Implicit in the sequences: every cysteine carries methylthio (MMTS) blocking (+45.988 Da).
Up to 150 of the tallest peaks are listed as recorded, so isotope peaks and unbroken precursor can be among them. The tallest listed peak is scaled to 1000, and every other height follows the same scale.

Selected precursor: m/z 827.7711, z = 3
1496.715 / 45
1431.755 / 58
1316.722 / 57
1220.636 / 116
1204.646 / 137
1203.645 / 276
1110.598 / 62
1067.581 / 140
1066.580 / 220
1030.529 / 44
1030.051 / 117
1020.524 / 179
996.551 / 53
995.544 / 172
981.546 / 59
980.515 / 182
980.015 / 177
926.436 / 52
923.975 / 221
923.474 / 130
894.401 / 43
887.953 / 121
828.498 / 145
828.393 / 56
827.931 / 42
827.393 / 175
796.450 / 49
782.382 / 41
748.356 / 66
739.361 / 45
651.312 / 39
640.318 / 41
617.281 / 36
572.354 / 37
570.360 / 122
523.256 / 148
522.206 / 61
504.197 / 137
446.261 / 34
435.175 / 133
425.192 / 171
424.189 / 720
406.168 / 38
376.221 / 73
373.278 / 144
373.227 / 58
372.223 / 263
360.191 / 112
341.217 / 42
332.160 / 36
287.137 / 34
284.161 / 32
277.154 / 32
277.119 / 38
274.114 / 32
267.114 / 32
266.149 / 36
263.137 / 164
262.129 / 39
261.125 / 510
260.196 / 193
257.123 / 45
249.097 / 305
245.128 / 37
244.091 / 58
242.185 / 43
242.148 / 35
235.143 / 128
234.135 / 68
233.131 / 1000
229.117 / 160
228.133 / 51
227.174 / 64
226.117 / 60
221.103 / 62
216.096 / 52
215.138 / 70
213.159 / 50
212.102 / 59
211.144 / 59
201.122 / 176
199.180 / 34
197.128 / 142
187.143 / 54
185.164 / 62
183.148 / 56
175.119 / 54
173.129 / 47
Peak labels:
260.196	y2 +LK
373.278	y3 +I
187.143	y3 2+
796.450	y6 +FFE
995.544	y8 +AQ
1066.580	y9 +A
1203.645	y10 +H
1316.722	y11 +L
1431.755	y12 +D
887.953	y15 2+ +SQQ
923.474	y16 2+ +A
980.015	y17 2+ +I
261.125	b2 +M(ox)I
424.189	b3 +Y
523.256	b4 +V
242.185	y2-H2O
197.128	b2-CH4SO
360.191	b3-CH4SO
233.131	a2
185.164	int VI-CO
199.180	int IL-CO
201.122	int DL-CO
213.159	int VI
216.096	int SQ
227.174	int IL
229.117	int DL
235.143	int YV-CO
244.091	int QD
257.123	int QQ
263.137	int YV
277.119	int FE
277.154	int IY
376.221	int IYV
234.135	a2 M+1
262.129	b2 M+1
425.192	b3 M+1
923.975	y16 2+ M+1
980.515	y17 2+ M+1
996.551	y8 M+1
1067.581	y9 M+1
1204.646	y10 M+1
Peptide: M(ox)IYVIASQQDLHAAQFFEILK
Posterior probability: 0.90
Theoretical neutral mass: 2480.2774 Da
Error: +5.7 ppm
Explained intensity: 65%
Residues whose order the peaks leave open: M1-I2, S7-Q9, A14-Q15, F16-E18, L20-K21

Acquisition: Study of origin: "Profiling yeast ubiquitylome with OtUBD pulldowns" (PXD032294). organism=Saccharomyces cerevisiae. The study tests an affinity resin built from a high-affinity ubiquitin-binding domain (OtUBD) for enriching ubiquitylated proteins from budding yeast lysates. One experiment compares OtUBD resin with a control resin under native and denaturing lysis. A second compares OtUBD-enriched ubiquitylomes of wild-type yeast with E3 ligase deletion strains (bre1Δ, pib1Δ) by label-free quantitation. Conditions of this sample: material: whole cell lysate, affinity pulldown eluate; medium: YPD; time: mid-exponential phase. Protease used: trypsin. Data were collected on Q Exactive.